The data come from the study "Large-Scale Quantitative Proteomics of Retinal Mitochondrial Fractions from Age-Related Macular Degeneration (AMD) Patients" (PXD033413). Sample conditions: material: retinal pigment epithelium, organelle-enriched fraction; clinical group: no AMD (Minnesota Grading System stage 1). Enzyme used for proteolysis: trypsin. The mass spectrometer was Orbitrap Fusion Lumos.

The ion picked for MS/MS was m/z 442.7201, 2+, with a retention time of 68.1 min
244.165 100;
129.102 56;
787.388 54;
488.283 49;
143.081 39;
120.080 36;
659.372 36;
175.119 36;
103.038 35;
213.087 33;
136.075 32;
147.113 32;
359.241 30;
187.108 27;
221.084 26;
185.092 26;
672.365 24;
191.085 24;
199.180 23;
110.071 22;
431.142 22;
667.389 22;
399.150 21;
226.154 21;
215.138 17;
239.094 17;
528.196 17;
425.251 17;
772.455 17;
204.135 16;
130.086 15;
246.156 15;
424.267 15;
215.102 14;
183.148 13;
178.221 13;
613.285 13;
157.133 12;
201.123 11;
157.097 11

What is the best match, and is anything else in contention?
* PDADELPK (confidence 0.99)

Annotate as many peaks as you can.
129.102 y1-H2O
130.086 y1-NH3
147.113 y1
185.092 a2
213.087 b2
226.154 y2-H2O
244.165 y2
399.150 b4
431.142 int(DADE)
528.196 b5
672.365 y6
787.388 y7

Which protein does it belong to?
Aconitate hydratase, mitochondrial (ACO2, Q99798), residues 527 to 534.